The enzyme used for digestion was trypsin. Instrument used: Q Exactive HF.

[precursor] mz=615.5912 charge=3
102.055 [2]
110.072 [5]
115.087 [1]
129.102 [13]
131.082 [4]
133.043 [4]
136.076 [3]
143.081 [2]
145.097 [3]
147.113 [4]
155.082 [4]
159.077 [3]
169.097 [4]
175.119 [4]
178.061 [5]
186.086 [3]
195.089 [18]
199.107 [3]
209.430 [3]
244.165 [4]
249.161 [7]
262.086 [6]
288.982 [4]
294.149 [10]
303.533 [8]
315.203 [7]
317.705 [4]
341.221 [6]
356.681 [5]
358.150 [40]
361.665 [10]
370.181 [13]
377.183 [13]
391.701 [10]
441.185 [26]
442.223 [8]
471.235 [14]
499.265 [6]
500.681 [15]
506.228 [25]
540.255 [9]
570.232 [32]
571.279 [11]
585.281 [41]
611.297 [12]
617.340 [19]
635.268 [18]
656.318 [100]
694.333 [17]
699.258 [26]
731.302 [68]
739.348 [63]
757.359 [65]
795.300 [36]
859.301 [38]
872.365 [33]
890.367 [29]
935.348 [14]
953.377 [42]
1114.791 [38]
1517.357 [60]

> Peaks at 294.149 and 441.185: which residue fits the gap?
The peaks are 147.036 apart, matching methionine (M) with oxidation with residue mass 147.035.

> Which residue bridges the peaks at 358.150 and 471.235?
A residue mass of 113.084, that of leucine or isoleucine (L/I), matches the observed gap of 113.085.

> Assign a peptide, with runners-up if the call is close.
* GHYLNATAGTC(cam)EEM(ox)M(ox)K | near certain

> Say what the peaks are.
y1+: 147.113
y2+: 294.149
y3+: 441.185
y4+: 570.232
y5+: 699.258
y6+: 859.301
b2+: 195.089
b3+: 358.150
b4+: 471.235
b5+: 585.281
b6+: 656.318
b7+: 757.359
y1-H2O+: 129.102
y3-CH4SO+: 377.183
y4-CH4SO+: 506.228
y5-CH4SO+: 635.268
y6-CH4SO+: 795.300
y8-CH4SO+: 953.377
y8-NH3++: 500.681
b7-H2O+: 739.348
b7-H2O++: 370.181
int GT-CO: 131.082
int GT: 159.077
int NA: 186.086
int TC(cam): 262.086
imm E: 102.055
imm H: 110.072
imm C(cam): 133.043
imm Y: 136.076

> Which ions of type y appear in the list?
y1, y2, y3, y4, y5 and y6.

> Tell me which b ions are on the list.
b2, b3, b4, b5, b6 and b7.

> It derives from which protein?
Ribulose bisphosphate carboxylase large chain (rbcL, P00877), residues 237 to 252.

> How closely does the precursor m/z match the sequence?
Error in ppm: -1.2 (calculated m/z 615.5919).